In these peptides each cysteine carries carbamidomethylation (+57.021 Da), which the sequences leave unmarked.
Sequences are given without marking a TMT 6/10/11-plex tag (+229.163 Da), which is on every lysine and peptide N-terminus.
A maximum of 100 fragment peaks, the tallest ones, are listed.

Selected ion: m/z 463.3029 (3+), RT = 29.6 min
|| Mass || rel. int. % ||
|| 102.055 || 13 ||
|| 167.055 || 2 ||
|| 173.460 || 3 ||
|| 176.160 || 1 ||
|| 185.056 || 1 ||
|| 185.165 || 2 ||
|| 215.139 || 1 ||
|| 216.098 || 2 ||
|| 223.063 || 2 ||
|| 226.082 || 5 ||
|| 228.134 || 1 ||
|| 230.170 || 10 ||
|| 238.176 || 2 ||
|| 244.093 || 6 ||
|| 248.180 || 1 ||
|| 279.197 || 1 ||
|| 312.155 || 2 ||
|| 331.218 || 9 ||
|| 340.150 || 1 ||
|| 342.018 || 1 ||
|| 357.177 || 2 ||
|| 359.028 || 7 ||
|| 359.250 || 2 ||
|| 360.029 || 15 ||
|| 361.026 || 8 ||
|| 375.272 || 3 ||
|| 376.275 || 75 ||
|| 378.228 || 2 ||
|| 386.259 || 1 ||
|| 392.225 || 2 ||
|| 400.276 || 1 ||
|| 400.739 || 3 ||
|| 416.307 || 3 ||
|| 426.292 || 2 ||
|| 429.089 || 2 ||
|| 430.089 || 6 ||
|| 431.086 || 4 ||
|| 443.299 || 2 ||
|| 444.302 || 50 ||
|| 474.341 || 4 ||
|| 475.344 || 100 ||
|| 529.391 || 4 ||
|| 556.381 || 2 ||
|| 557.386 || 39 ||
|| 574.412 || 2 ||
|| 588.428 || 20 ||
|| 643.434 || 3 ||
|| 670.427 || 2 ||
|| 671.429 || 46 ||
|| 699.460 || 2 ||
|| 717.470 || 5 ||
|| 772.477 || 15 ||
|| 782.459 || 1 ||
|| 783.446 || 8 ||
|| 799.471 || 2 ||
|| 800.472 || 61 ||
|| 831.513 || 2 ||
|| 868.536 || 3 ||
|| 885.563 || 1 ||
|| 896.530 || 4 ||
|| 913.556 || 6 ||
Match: TLINELVK
Reliability: 99%
Modifications: only the fixed ones
Chemical formula: C58[13C]8H116N12[15N]2O17
Calculated mass: 1386.8852 Da
Precursor error: +1.2 ppm
Share of listed intensity explained: 85%
Cleavages seen: 7 of 7
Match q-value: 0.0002
From protein: Cytoplasmic dynein 1 heavy chain 1 (DYNC1H1, Q14204)
Residues: 4450-4457
Protein's organism: Homo sapiens
Observed mass: 1386.887 Da
Annotation:
475.34,y2
376.28,y1
800.47,b5
444.30,b2
671.43,b4
557.39,b3
588.43,y3
772.48,a5
102.06,immonium E
230.17,cleaved tag
331.22,b1
783.45,b5-NH3
244.09,int. NE
913.56,b6
226.08,int. NE-H2O
717.47,y4
529.39,a3
896.53,b6-NH3
416.31,a2
643.43,a4
216.10,int. NE-CO
426.29,b2-H2O
699.46,y4-H2O
238.18,y2²⁺
357.18,int. INE
359.25,y1-NH3
831.51,y5
885.56,a6
228.13,int. IN
782.46,b5-H2O

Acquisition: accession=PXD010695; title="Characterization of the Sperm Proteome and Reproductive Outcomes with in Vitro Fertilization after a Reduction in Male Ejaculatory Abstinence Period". Organism(s): Homo sapiens. Experimental condition: material: sperm from semen; clinical group: normal. The proteins underwent trypsin digestion. Mass spectrometer: Orbitrap Fusion. Fragmentation method: HCD.